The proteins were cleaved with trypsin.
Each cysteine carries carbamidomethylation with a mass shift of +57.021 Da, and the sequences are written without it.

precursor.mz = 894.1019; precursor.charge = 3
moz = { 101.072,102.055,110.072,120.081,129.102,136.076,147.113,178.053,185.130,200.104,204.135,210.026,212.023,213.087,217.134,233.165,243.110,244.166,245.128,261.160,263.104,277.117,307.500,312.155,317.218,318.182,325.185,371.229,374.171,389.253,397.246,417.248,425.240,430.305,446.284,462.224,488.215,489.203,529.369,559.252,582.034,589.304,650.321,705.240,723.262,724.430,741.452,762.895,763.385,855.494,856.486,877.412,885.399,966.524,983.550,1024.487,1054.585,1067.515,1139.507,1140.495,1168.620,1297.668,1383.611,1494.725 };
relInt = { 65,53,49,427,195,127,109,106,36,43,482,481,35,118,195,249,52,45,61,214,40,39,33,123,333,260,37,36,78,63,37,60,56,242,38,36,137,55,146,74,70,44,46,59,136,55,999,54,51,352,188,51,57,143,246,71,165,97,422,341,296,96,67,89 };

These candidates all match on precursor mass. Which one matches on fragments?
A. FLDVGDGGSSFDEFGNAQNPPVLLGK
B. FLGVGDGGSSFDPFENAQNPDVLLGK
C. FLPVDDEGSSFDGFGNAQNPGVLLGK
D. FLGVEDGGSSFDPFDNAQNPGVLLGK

Best fit: B
Matched fragment ions of the b and y series: 6 for A, 20 for B, 6 for C and 8 for D.

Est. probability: 0.99
Annotation: 101.072 (Q immonium), 102.055 (E immonium), 120.081 (F immonium), 129.102 (y1-H2O), 147.113 (y1), 200.104 (internal AQ), 204.135 (y2), 213.087 (internal DP), 217.134 (internal PF-CO), 233.165 (a2), 243.110 (internal QN), 245.128 (internal PF), 261.160 (b2), 263.104 (internal FD), 277.117 (internal FE), 312.155 (internal PDV), 317.218 (y3), 318.182 (b3), 371.229 (y7^2), 374.171 (internal PFE), 389.253 (a4), 417.248 (b4), 425.240 (internal PDVL), 430.305 (y4), 488.215 (internal PFEN), 529.369 (y5), 559.252 (internal PFENA), 589.304 (b6), 724.430 (y7-NH3), 741.452 (y7), 762.895 (y14-NH3^2), 855.494 (y8), 877.412 (b10), 966.524 (y9-NH3), 983.550 (y9), 1024.487 (b11), 1054.585 (y10), 1139.507 (b12), 1168.620 (y11), 1297.668 (y12), 1383.611 (b14)